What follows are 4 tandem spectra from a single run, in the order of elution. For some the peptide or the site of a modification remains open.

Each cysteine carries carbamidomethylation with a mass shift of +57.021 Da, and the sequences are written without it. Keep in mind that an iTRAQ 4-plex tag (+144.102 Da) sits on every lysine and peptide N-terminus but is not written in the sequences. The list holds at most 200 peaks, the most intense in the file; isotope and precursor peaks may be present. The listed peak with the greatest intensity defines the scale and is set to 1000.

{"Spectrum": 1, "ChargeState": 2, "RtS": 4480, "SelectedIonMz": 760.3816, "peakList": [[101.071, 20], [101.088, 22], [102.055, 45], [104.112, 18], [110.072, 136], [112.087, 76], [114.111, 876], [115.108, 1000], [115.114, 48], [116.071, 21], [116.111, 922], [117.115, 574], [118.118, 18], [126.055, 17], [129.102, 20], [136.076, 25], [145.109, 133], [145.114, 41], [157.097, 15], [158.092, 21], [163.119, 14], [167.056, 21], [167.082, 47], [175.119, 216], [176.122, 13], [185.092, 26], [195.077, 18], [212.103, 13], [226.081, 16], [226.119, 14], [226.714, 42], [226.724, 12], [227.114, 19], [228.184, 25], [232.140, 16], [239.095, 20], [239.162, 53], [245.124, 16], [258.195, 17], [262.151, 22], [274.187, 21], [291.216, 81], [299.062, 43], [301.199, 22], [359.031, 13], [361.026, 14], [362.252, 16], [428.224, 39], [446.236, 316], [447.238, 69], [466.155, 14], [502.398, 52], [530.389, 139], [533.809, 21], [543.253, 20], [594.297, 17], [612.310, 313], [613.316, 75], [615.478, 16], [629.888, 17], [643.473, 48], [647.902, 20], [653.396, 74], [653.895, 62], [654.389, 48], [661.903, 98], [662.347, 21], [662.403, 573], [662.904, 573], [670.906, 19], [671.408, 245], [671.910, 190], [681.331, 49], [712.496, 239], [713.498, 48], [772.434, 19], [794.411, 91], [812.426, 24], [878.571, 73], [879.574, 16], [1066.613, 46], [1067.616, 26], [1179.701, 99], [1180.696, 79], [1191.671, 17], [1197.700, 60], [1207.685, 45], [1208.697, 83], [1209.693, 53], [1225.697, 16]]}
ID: LKLS(+79.97)PS(+79.97)PSSR, 0.99
Labelled peaks: 112.087 -> immonium R-NH3, 114.111 -> tag reporter, 115.108 -> tag reporter, 115.114 -> tag reporter, 116.111 -> tag reporter, 117.115 -> tag reporter, 118.118 -> tag reporter isotope, 145.109 -> cleaved tag, 158.092 -> y(1)-NH3, 175.119 -> y(1), 176.122 -> y(1) isotope, 245.124 -> y(2)-NH3, 258.195 -> b(1), 262.151 -> y(2), 428.224 -> y(4)-H2O, 446.236 -> y(4), 447.238 -> y(4) isotope, 502.398 -> a(2), 530.389 -> b(2), 612.310 -> y(6)-H3PO4, 613.316 -> y(6)-H3PO4 isotope, 615.478 -> a(3), 643.473 -> b(3), 712.496 -> b(4)-H3PO4, 713.498 -> b(4)-H3PO4 isotope

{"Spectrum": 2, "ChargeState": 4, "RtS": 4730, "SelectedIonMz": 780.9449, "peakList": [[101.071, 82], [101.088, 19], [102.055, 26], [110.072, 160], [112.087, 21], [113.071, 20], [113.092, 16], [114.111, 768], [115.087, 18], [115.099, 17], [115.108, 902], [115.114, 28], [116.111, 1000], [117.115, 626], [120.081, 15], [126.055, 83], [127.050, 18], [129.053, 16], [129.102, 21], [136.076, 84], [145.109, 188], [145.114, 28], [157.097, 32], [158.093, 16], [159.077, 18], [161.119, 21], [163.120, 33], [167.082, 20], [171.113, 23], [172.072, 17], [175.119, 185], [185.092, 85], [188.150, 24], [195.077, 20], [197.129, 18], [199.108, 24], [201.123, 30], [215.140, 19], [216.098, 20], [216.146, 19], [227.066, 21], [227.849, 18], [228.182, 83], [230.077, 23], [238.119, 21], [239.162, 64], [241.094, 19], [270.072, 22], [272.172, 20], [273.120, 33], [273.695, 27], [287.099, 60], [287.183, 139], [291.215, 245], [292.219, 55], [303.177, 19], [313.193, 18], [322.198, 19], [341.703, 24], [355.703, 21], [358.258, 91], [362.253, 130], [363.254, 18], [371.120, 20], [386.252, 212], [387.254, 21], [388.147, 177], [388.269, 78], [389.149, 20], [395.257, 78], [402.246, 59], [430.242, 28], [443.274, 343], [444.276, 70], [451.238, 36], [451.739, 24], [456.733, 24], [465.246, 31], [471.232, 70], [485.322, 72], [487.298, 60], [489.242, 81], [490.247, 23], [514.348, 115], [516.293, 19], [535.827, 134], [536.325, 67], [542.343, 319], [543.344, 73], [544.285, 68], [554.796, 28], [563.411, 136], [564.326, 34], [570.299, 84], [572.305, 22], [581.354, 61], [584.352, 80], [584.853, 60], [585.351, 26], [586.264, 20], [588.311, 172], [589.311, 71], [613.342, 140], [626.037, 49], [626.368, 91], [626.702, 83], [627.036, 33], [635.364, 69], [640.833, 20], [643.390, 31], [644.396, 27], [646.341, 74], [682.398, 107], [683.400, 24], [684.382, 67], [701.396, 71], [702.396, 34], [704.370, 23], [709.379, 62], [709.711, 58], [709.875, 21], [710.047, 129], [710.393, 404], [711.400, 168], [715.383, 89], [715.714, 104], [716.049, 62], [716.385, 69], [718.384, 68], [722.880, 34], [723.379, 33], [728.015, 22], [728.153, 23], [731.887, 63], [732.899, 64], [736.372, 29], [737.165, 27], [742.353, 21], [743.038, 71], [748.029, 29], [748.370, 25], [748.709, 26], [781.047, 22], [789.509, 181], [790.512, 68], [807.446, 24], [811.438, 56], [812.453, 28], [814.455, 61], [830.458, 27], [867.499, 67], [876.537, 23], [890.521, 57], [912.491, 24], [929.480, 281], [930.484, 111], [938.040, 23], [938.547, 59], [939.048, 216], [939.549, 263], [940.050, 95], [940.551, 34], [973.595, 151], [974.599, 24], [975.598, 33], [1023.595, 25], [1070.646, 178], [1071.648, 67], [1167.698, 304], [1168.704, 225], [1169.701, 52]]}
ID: AAVGVTGNDITTPPNKEPPPSPEKK, 0.99
Labelled peaks: 102.055 -> immonium E, 114.111 -> tag reporter, 115.108 -> tag reporter, 115.114 -> tag reporter, 116.111 -> tag reporter, 117.115 -> tag reporter, 129.102 -> int VG-CO, 145.109 -> cleaved tag, 157.097 -> int VG, 159.077 -> int TG, 167.082 -> int PS-H2O, 171.113 -> int AV, 172.072 -> int GN, 185.092 -> int PS, 188.150 -> a(1), 197.129 -> int IT-H2O, 199.108 -> int TP, 201.123 -> int VT, 215.140 -> int IT, 216.146 -> b(1), 230.077 -> int ND, 273.120 -> int TGN, 273.695 -> y(2)-NH3²⁺, 287.099 -> int GND, 287.183 -> b(2), 291.215 -> y(1), 292.219 -> y(1) isotope, 358.258 -> a(3), 386.252 -> b(3), 387.254 -> b(3) isotope, 388.147 -> int TGND, 389.149 -> int TGND isotope, 395.257 -> y(4)²⁺, 402.246 -> int KE, 443.274 -> b(4), 444.276 -> b(4) isotope, 487.298 -> y(6)²⁺, 514.348 -> a(5), 516.293 -> int NKE, 535.827 -> y(7)²⁺, 536.325 -> y(7)²⁺ isotope, 542.343 -> b(5), 543.344 -> b(5) isotope, 563.411 -> y(2), 581.354 -> int PPNK, 584.352 -> y(8)²⁺, 584.853 -> y(8)²⁺ isotope, 585.351 -> y(8)²⁺ 2nd isotope, 613.342 -> int PNKE, 626.368 -> y(13)³⁺, 626.702 -> y(13)³⁺ isotope, 627.036 -> y(13)³⁺ 2nd isotope, 643.390 -> b(6), 682.398 -> b(7)-H2O, 683.400 -> b(7)-H2O isotope, 710.393 -> int PPNKE, 711.400 -> int PPNKE isotope, 789.509 -> y(4), 790.512 -> y(4) isotope, 807.446 -> int PPNKEP, 814.455 -> b(8), 876.537 -> y(5), 890.521 -> y(12)²⁺, 929.480 -> b(9), 930.484 -> b(9) isotope, 939.048 -> y(13)²⁺, 939.549 -> y(13)²⁺ isotope, 940.050 -> y(13)²⁺ 2nd isotope, 940.551 -> y(13)²⁺ 3rd isotope, 973.595 -> y(6), 974.599 -> y(6) isotope, 1070.646 -> y(7), 1071.648 -> y(7) isotope, 1167.698 -> y(8), 1168.704 -> y(8) isotope, 1169.701 -> y(8) 2nd isotope

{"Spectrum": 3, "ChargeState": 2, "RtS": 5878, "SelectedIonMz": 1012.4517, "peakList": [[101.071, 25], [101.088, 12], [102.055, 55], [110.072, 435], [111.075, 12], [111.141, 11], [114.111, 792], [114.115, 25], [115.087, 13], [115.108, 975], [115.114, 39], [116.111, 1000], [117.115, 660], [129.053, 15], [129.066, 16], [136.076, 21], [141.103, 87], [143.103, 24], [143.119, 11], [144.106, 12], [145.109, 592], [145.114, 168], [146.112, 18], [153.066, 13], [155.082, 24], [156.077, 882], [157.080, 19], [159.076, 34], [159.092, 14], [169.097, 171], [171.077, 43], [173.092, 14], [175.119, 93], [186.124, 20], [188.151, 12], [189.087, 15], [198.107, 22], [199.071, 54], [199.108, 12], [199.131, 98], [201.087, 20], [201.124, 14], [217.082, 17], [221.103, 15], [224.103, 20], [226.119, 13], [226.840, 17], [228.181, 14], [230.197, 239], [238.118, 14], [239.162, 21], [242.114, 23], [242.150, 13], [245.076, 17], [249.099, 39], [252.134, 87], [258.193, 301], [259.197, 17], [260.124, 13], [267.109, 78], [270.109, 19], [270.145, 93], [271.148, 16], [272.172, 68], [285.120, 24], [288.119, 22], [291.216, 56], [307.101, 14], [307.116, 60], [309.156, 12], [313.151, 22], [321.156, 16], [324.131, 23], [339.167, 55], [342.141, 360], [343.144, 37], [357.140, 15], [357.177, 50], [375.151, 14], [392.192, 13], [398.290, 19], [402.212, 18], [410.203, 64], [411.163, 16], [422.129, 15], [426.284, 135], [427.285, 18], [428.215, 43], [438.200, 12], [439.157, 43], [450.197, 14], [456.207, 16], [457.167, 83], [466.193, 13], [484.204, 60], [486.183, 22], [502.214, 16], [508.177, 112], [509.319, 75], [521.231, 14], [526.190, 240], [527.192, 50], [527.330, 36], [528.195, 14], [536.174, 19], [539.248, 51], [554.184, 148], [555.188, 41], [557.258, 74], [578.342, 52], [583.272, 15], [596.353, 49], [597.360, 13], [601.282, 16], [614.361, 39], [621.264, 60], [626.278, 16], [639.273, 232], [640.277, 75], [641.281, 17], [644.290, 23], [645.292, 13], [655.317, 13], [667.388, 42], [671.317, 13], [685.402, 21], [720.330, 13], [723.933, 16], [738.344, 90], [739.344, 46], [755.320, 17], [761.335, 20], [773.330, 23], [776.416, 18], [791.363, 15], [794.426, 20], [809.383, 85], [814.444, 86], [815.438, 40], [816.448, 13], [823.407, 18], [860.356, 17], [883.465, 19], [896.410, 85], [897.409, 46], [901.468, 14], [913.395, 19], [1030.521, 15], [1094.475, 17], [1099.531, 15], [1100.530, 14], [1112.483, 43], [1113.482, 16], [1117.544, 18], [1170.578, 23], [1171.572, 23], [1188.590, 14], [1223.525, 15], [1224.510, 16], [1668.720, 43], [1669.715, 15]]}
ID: LPATSAESESAVIS(+79.97)DGEH, 0.99
Labelled peaks: 102.055 -> immonium E, 110.072 -> immonium H, 111.075 -> immonium H isotope, 114.111 -> tag reporter, 114.115 -> tag reporter, 115.108 -> tag reporter, 115.114 -> tag reporter, 116.111 -> tag reporter, 117.115 -> tag reporter, 141.103 -> int PA-CO, 145.109 -> cleaved tag, 146.112 -> cleaved tag isotope, 155.082 -> int AT-H2O, 156.077 -> y(1), 157.080 -> y(1) isotope, 159.076 -> int SA, 169.097 -> int PA, 171.077 -> int TS-H2O, 173.092 -> int AT, 189.087 -> int TS, 199.071 -> int ES-H2O, 201.087 -> int AE, 217.082 -> int ES, 230.197 -> a(1), 242.114 -> int ATS-H2O, 252.134 -> int PAT-H2O, 258.193 -> b(1), 259.197 -> b(1) isotope, 260.124 -> int ATS, 267.109 -> y(2)-H2O, 270.109 -> int SAE-H2O, 270.145 -> int PAT, 271.148 -> int PAT isotope, 285.120 -> y(2), 288.119 -> int SAE, 324.131 -> y(3)-H2O, 342.141 -> y(3), 343.144 -> y(3) isotope, 357.177 -> int PATS, 375.151 -> int SAES, 398.290 -> a(3), 426.284 -> b(3), 427.285 -> b(3) isotope, 428.215 -> int PATSA, 439.157 -> y(4)-H2O, 457.167 -> y(4), 509.319 -> b(4)-H2O, 526.190 -> y(5)-H3PO4, 527.192 -> y(5)-H3PO4 isotope, 527.330 -> b(4), 528.195 -> y(5)-H3PO4 2nd isotope, 557.258 -> int PATSAE, 596.353 -> b(5)-H2O, 597.360 -> b(5)-H2O isotope, 614.361 -> b(5), 621.264 -> y(12)-H3PO4²⁺, 639.273 -> y(6)-H3PO4, 640.277 -> y(6)-H3PO4 isotope, 641.281 -> y(6)-H3PO4 2nd isotope, 667.388 -> b(6)-H2O, 685.402 -> b(6), 738.344 -> y(7)-H3PO4, 739.344 -> y(7)-H3PO4 isotope, 809.383 -> y(8)-H3PO4, 814.444 -> b(7), 883.465 -> b(8)-H2O, 896.410 -> y(9)-H3PO4, 897.409 -> y(9)-H3PO4 isotope, 901.468 -> b(8), 1030.521 -> b(9), 1099.531 -> b(10)-H2O, 1100.530 -> b(10)-H2O isotope, 1112.483 -> y(11)-H3PO4, 1113.482 -> y(11)-H3PO4 isotope, 1117.544 -> b(10), 1170.578 -> b(11)-H2O, 1171.572 -> b(11)-H2O isotope, 1188.590 -> b(11), 1668.720 -> y(17)-H3PO4, 1669.715 -> y(17)-H3PO4 isotope

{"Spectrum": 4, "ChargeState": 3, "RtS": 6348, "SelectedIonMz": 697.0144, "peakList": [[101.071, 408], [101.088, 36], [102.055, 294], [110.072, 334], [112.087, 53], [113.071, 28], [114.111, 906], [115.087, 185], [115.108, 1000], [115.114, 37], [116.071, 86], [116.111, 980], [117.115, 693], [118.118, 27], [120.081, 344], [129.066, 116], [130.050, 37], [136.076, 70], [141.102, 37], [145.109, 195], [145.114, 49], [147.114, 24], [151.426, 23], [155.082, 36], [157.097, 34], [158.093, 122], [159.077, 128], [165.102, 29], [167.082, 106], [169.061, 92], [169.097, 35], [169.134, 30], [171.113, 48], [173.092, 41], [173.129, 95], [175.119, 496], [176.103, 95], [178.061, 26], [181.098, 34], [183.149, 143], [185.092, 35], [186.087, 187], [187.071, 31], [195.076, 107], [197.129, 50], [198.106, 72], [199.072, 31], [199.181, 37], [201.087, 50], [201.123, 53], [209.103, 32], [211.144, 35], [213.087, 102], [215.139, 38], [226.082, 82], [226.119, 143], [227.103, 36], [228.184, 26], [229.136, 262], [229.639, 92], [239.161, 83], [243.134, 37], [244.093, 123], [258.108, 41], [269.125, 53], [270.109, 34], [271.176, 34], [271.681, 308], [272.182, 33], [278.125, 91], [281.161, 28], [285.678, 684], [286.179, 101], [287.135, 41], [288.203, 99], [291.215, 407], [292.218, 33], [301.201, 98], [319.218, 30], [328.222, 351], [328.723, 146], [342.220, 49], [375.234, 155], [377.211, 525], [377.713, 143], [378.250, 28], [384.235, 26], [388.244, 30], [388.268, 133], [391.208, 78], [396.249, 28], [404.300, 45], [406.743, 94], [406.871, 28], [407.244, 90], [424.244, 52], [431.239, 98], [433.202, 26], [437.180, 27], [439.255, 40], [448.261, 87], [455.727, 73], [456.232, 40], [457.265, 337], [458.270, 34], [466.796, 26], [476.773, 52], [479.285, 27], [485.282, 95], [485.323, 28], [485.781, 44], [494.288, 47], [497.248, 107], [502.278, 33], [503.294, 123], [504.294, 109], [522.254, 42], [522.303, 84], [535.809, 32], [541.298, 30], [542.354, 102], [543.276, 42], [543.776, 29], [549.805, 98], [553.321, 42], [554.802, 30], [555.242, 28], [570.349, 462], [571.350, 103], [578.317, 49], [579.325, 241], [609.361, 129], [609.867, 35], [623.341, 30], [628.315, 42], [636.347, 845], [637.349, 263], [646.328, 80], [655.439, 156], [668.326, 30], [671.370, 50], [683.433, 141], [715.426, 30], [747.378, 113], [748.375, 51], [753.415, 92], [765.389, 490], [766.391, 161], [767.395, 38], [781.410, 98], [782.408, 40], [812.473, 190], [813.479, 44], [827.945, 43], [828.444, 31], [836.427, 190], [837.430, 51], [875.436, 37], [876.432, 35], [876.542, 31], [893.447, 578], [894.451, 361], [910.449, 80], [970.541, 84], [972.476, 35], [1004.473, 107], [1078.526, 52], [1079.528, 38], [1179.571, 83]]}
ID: RSS(+79.97)LIETGQGAEGGFSLR, 0.80; or RS(+79.97)SLIETGQGAEGGFSLR, 0.15
Too few site-determining ions to place the modification firmly.
Labelled peaks (best match): 101.071 -> immonium Q, 102.055 -> immonium E, 112.087 -> immonium R-NH3, 114.111 -> tag reporter, 115.108 -> tag reporter, 115.114 -> tag reporter, 116.111 -> tag reporter, 117.115 -> tag reporter, 118.118 -> tag reporter isotope, 120.081 -> immonium F, 129.066 -> int GA, 145.109 -> cleaved tag, 158.093 -> y(1)-NH3, 159.077 -> int TG, 169.061 -> int EG-H2O, 173.092 -> int AE-CO, 173.129 -> int SL-CO, 175.119 -> y(1), 186.087 -> int GQ, 187.071 -> int EG, 201.087 -> int AE, 201.123 -> int SL, 215.139 -> int IE-CO, 226.082 -> int EGG-H2O, 229.136 -> b(3)-H3PO4²⁺, 229.639 -> b(3)-H3PO4²⁺ isotope, 243.134 -> int IE, 244.093 -> int EGG, 258.108 -> int GAE, 269.125 -> int TGQ-H2O, 271.176 -> y(2)-NH3, 278.125 -> b(3)²⁺, 281.161 -> y(5)-H2O²⁺, 285.678 -> b(4)-H3PO4²⁺, 286.179 -> b(4)-H3PO4²⁺ isotope, 287.135 -> int TGQ, 288.203 -> y(2), 342.220 -> b(5)-H3PO4²⁺, 375.234 -> y(3), 388.244 -> b(2), 391.208 -> b(5)²⁺, 406.743 -> b(6)-H3PO4²⁺, 407.244 -> b(6)-H3PO4²⁺ isotope, 455.727 -> b(6)²⁺, 456.232 -> b(6)²⁺ isotope, 457.265 -> b(3)-H3PO4, 458.270 -> b(3)-H3PO4 isotope, 497.248 -> b(7)-H2O²⁺, 504.294 -> y(4)-H2O, 522.303 -> y(4), 549.805 -> b(9)-H3PO4²⁺, 555.242 -> b(3), 570.349 -> b(4)-H3PO4, 571.350 -> b(4)-H3PO4 isotope, 578.317 -> b(10)-H3PO4²⁺, 579.325 -> y(5), 636.347 -> y(6), 637.349 -> y(6) isotope, 668.326 -> b(4), 683.433 -> b(5)-H3PO4, 747.378 -> y(7)-H2O, 748.375 -> y(7)-H2O isotope, 753.415 -> a(5), 765.389 -> y(7), 766.391 -> y(7) isotope, 767.395 -> y(7) 2nd isotope, 781.410 -> b(5), 782.408 -> b(5) isotope, 812.473 -> b(6)-H3PO4, 813.479 -> b(6)-H3PO4 isotope, 836.427 -> y(8), 837.430 -> y(8) isotope, 875.436 -> y(9)-H2O, 876.432 -> y(9)-H2O isotope, 893.447 -> y(9), 894.451 -> y(9) isotope, 910.449 -> b(6), 970.541 -> b(8)-H3PO4, 1004.473 -> y(10)-NH3, 1078.526 -> y(11), 1079.528 -> y(11) isotope, 1179.571 -> y(12)

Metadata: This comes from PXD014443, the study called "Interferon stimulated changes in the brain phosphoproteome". In terms of species, the sample is from Mus musculus. Sample conditions: material: primary astrocytes; extract: singly phosphorylated peptides; fraction: 2. Digestion of the proteins employed trypsin. MS instrument: Q Exactive.